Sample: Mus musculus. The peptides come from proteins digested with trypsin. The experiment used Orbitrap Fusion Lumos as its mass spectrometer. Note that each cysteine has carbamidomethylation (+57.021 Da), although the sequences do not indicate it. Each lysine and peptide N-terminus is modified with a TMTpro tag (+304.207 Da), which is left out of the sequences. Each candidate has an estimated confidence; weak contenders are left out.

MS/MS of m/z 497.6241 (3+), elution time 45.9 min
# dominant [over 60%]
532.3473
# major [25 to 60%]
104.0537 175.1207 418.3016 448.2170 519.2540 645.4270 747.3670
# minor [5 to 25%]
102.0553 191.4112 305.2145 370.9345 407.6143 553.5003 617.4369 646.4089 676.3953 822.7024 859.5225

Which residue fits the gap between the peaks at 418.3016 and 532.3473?
The spacing comes out at 114.0457. That corresponds to asparagine (N), residue mass 114.0429.

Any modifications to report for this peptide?
Nope.

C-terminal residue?
R = arginine.

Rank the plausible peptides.
LNLVDLAGSER
Confidence: very likely
Not ruled out: INLVDLAGSER - long shot

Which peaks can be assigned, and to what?
immonium E	102.0553
y1	175.1207
tag ion	305.2145
b1	418.3016
y4	448.2170
y5	519.2540
b2	532.3473
a3	617.4369
b3	645.4270
y7	747.3670
b5	859.5225